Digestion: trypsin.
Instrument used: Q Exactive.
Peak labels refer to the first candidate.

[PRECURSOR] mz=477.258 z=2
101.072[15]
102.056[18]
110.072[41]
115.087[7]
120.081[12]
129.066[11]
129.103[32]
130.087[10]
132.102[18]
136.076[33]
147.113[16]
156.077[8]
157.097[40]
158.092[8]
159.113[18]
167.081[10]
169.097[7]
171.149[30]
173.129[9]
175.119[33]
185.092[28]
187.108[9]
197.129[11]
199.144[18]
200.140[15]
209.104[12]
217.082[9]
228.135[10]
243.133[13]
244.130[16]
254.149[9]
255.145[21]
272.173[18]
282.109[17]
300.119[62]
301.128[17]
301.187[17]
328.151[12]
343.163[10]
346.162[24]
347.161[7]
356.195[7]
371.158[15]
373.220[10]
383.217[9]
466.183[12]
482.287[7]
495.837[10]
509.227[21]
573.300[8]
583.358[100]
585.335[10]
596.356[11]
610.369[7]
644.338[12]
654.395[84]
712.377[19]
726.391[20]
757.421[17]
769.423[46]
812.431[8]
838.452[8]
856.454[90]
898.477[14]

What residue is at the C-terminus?
Arginine [R].

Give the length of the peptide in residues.
Number of residues: 9.

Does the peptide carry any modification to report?
No modifications to list.

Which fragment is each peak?
157.097 a2, 158.092 y1-NH3, 167.081 b2-H2O, 169.097 int AP, 175.119 y1, 185.092 b2, 255.145 y2-NH3, 272.173 y2, 282.109 b3-H2O, 300.119 b3, 343.163 a4, 356.195 y3-NH3, 371.158 b4, 373.220 y3, 583.358 y5, 654.395 y6, 769.423 y7, 838.452 y8-H2O, 856.454 y8

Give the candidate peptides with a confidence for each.
PSDAPLTPR (99%)